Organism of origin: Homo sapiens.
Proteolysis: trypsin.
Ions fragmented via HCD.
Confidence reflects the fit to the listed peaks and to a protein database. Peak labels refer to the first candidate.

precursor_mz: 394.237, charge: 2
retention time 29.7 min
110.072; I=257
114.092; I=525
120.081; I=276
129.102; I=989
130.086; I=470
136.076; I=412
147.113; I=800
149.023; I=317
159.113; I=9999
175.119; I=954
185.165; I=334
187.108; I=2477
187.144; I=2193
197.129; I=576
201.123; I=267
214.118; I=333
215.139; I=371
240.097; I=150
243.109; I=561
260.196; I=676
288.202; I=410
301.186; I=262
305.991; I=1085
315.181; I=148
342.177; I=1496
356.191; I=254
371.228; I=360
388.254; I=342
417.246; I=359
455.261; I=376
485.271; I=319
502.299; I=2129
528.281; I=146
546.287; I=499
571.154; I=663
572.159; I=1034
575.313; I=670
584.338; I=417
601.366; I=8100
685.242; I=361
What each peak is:
y1: 147.113
y2: 260.196
y3: 388.254
y4: 502.299
y5: 601.366
y5++: 301.186
b2: 187.108
b5: 528.281
y1-H2O: 129.102
y1-NH3: 130.086
y3-NH3: 371.228
y4-NH3: 485.271
y5-NH3: 584.338
a2: 159.113
internal VN: 214.118
internal NQ: 243.109
internal VNQ: 342.177
internal NQL: 356.191
internal VNQL: 455.261
ID: SVVNQLK 99%
Mods: none
Molecular formula: C34H62N10O11
Intensity explained: 72%
Backbone bonds with an ion: 5 of 6
Protein: Centrosome-associated protein 350 (CEP350, Q5VT06)